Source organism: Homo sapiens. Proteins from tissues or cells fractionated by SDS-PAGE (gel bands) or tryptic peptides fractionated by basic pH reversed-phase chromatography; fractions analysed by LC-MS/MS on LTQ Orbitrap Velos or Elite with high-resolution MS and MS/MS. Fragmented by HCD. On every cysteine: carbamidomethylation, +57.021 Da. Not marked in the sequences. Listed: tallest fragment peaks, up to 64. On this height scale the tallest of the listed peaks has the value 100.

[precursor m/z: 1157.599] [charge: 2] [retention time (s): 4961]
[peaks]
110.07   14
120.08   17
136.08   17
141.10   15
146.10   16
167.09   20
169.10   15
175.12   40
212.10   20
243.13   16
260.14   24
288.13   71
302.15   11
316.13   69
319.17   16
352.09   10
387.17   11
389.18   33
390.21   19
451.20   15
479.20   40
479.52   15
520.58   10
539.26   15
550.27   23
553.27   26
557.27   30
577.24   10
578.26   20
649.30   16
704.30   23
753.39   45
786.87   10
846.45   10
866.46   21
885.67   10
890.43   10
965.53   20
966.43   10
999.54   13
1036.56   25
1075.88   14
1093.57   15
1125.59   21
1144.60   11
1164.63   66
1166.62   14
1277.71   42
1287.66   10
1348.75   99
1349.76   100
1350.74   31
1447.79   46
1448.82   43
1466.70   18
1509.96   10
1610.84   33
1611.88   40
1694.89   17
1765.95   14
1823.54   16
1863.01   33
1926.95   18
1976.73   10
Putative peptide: (+42.01)-FNTPAMYVAIQAVLSLYASGR
P(correct): 99%
Other candidates: none
Mods: acetylation on the N-terminus
Molecular formula: C106H164N26O30S
Calculated mass: 2313.1827 Da
Order taken from the database: F1-M6, S15-L16, S19-G20
What each peak is: 120.08 immonium F, 136.08 immonium Y, 175.12 y1, 302.15 y3-NH3, 319.17 y3, 387.17 b3-H2O, 390.21 y4, 553.27 y5, 704.30 b6, 753.39 y7, 866.46 y8, 965.53 y9, 966.43 b8, 1036.56 y10, 1164.63 y11, 1277.71 y12, 1348.75 y13, 1349.76 y13 13C, 1447.79 y14